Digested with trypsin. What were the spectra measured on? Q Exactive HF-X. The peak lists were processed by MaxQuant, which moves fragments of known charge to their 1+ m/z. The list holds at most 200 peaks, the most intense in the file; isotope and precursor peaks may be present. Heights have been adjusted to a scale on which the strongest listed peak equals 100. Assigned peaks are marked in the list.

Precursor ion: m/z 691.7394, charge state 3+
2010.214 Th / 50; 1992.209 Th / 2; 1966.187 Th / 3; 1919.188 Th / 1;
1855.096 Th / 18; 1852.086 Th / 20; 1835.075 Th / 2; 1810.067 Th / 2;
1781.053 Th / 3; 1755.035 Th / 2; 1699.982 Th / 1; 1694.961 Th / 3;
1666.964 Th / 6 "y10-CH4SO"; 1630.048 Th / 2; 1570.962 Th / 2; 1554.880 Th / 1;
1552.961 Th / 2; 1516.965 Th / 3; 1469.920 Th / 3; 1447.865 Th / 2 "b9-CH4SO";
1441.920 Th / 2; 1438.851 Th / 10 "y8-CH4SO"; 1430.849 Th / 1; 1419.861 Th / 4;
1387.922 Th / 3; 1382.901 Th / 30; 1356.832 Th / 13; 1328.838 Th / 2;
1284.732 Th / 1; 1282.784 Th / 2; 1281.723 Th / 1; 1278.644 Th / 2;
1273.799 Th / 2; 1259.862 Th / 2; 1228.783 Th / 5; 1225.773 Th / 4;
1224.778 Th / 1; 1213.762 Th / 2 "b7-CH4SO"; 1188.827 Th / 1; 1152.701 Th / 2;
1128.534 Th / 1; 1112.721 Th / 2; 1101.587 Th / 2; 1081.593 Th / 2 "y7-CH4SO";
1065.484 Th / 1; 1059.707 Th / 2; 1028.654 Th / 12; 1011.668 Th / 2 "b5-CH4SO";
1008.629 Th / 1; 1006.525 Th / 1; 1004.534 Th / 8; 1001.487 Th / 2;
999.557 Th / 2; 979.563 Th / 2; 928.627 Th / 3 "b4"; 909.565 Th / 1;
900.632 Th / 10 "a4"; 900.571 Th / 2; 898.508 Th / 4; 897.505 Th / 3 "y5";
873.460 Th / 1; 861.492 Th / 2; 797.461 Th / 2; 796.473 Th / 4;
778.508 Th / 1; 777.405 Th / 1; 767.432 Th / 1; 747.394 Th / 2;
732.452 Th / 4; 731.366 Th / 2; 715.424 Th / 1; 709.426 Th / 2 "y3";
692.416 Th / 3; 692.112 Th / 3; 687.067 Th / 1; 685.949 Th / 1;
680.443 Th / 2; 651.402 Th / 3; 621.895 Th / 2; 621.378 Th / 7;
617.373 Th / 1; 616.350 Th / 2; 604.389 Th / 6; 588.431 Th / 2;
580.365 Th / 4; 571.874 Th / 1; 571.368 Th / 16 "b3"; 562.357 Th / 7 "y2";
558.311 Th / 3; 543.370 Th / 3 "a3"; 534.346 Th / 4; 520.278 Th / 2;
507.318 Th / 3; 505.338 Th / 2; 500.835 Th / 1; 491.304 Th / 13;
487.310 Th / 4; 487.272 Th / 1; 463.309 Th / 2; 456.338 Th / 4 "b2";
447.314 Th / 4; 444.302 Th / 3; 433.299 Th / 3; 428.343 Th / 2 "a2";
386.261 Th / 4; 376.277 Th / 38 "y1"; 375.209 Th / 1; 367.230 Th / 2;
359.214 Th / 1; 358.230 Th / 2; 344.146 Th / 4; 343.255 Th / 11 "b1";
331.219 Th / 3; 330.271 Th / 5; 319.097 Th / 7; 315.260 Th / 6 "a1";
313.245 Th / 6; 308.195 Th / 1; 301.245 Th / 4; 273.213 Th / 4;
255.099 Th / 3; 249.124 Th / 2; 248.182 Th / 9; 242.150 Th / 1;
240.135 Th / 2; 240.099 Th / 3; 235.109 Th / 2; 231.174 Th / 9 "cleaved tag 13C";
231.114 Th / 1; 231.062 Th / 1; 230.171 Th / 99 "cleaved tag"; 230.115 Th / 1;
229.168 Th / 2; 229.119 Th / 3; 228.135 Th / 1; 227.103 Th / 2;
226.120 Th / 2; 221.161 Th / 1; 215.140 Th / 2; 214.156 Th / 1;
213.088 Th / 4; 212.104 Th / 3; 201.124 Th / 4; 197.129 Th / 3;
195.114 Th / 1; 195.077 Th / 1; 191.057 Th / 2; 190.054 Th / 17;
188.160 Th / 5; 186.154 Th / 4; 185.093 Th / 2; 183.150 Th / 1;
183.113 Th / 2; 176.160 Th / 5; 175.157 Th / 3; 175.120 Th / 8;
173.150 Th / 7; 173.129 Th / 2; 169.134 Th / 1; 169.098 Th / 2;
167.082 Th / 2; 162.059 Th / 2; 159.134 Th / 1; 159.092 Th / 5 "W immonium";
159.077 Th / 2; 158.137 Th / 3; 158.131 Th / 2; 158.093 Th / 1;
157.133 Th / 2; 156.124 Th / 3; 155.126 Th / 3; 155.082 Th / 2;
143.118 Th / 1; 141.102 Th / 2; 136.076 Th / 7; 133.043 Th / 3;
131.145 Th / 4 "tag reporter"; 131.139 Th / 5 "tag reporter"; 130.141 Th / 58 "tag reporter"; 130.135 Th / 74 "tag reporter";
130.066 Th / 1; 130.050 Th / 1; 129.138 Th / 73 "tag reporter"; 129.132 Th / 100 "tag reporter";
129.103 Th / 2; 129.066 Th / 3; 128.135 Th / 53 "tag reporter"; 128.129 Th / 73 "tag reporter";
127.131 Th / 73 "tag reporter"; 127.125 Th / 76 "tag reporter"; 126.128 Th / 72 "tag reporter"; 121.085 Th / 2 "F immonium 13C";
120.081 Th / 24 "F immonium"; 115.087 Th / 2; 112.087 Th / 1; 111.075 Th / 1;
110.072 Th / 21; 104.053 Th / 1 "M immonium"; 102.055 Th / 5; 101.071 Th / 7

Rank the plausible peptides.
(tmt)-LLDK(tmt)M(ox)TTSFWK(tmt)
Confidence: almost certain, 99%

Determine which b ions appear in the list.
b1, b2, b3 and b4.

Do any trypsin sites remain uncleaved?
1 missed: after K4.

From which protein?
Large ribosomal subunit protein bL35m (MRPL35, Q9NZE8), residues 157 to 167.

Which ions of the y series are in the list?
y1, y2, y3 and y5.